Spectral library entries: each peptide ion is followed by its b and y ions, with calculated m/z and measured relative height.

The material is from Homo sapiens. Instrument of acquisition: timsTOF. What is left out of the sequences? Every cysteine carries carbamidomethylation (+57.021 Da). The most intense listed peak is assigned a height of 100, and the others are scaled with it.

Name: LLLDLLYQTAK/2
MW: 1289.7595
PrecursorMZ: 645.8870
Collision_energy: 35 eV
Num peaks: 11
319.198 88 y3
447.256 100 y4
455.286 58 b4
568.370 29 b5
610.320 64 y5
723.404 70 y6
836.488 40 y7
951.515 93 y8
972.576 50 b8
1064.599 86 y9
1177.683 43 y10

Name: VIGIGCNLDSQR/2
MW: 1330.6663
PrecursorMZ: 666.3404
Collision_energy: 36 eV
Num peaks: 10
270.181 47 b3
390.210 93 y3
618.321 43 y5
714.360 65 b7
732.363 51 y6
892.394 100 y7
949.416 11 y8
1029.503 58 b10
1062.500 51 y9
1119.521 68 y10

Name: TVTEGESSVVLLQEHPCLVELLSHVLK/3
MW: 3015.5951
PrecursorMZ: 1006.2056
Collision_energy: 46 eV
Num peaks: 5
302.171 100 b3
696.440 11 y6
837.456 91 y14^2+
1064.103 69 y18^2+
1407.803 66 y12

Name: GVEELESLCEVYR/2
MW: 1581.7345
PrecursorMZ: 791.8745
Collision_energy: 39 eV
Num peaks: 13
415.182 81 b4
437.251 51 y3
528.266 46 b5
566.293 31 y4
657.309 67 b6
726.324 52 y5
744.341 94 b7
839.408 97 y6
857.425 42 b8
926.440 77 y7
1055.483 57 y8
1168.567 100 y9
1297.609 8 y10

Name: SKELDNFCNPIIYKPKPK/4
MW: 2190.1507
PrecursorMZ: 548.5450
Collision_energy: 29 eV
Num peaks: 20
244.166 79 y2
345.177 38 b3
372.261 79 y3
437.281 82 y7^2+
458.261 54 b4
469.313 56 y4
542.350 54 y9^2+
573.288 100 b5
597.408 38 y5
599.371 96 y10^2+
679.387 38 y11^2+
687.331 39 b6
752.921 59 y12^2+
760.472 29 y6
834.399 24 b7
873.556 50 y7
986.640 48 y8
994.430 54 b8
1083.693 15 y9
1197.735 27 y10

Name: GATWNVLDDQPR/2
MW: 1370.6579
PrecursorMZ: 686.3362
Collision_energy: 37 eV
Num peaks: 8
230.114 63 b3
400.230 100 y3
515.257 51 y4
630.284 61 y5
743.368 48 y6
842.437 22 y7
956.480 73 y8
1142.559 49 y9

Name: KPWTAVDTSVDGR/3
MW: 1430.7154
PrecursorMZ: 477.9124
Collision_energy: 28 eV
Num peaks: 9
232.140 62 y2
446.236 61 y4
533.268 51 y5
584.319 100 b5
634.315 30 y6
652.318 44 y12^2+
683.388 14 b6
749.342 42 y7
798.414 34 b7

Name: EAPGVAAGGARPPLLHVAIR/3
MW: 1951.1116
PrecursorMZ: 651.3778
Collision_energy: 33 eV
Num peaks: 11
454.230 31 b5
595.367 50 y5
650.404 13 y12^2+
678.915 44 y13^2+
714.433 48 y14^2+
749.952 84 y15^2+
781.384 72 b10
799.486 39 y16^2+
827.997 100 y17^2+
876.523 64 y18^2+
1015.641 28 y9